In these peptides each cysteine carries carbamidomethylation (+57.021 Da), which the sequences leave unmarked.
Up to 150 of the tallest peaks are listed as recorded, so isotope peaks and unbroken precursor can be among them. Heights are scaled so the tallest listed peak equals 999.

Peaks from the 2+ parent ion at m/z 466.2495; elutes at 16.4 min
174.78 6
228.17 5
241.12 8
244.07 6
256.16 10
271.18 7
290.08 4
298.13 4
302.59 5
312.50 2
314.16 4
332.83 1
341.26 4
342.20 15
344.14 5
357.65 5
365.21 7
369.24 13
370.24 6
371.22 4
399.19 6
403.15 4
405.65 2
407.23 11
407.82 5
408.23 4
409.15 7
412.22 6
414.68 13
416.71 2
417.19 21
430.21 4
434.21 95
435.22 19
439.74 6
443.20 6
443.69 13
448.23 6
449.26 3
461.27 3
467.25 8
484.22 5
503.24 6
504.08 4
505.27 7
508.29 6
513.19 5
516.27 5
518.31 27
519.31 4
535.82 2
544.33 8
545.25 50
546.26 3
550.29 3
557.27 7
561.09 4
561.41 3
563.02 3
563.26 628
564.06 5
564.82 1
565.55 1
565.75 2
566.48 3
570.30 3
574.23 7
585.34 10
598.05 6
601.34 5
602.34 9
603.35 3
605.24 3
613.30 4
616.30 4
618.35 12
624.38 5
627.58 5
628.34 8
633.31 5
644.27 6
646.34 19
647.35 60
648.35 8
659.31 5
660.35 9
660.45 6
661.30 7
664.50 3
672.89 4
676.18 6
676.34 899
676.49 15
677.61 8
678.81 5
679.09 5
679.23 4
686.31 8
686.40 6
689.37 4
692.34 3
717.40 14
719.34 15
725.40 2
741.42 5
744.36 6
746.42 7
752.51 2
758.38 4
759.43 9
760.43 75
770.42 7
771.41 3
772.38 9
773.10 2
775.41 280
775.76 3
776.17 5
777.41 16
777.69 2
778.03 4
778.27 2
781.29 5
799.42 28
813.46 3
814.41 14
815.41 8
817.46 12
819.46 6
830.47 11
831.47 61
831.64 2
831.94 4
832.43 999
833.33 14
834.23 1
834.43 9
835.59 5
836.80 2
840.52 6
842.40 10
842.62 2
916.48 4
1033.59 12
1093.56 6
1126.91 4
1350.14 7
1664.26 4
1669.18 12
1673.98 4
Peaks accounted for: 832.43 (y7) | 676.34 (y5) | 563.26 (y4) | 775.41 (y6) | 434.21 (y3) | 545.25 (y4-H2O) | 417.19 (y3-NH3) | 435.22 (y3 iso1) | 342.20 (internal VIE) | 369.24 (b4) | 256.16 (b3) | 228.17 (a3) | 659.31 (y5-NH3) | 290.08 (internal EC) | 758.38 (y6-NH3) | 546.26 (y4-H2O iso1)
Sequence: VGVIECVR (99%)
Precursor error: -12.1 ppm
Matched intensity: 75%
Cleavages seen: 5 of 7
Observed mass: 930.484 Da

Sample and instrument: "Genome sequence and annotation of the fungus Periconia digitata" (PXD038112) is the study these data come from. The sample under study is from Periconia digitata. Experimental condition: strain: Y3 (CNCM I-4278); material: mycelium. The digestion used trypsin. The peptides were measured on timsTOF Pro.